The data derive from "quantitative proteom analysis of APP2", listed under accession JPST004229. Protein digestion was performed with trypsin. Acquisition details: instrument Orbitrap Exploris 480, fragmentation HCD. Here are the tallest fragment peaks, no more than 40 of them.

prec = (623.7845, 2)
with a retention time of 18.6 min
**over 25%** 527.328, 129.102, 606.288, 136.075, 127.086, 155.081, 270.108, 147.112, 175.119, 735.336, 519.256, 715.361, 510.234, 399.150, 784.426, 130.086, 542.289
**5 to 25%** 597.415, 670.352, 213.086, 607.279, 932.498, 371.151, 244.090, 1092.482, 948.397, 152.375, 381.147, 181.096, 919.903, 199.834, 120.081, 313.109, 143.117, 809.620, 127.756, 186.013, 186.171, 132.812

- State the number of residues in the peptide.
  Its length is 11 residues.

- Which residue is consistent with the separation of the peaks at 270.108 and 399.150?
  The step is 129.042; glutamate (E) has residue mass 129.043 and matches it.

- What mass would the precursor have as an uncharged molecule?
  (m/z − 1.00728) × 2 = 1245.554 Da.

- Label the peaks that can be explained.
  m/z 147.11: y1+ +K
m/z 519.26: y4+ +PM[Oxidation]Q
m/z 606.29: y5+ +S
m/z 735.34: y6+ +E
m/z 1092.48: y9+ +DEL
m/z 155.08: b2+ +GP
m/z 270.11: b3+ +D
m/z 399.15: b4+ +E
m/z 129.10: y1-H2O+
m/z 130.09: y1-NH3+
m/z 542.29: y5-CH4SO+
m/z 127.09: a2+

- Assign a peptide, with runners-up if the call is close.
  #1 GPDELESPM[Oxidation]QK	99%

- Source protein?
  Conserved oligomeric Golgi complex subunit 5 (COG5, Q9C9V9), residues 760 to 770 (shared; other genes: 1).

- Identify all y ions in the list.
  y1, y4, y5, y6 and y9.

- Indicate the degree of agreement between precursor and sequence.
  By calculation the m/z is 623.7846, which means an error of -0.2 ppm.

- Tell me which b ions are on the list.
  b2, b3 and b4.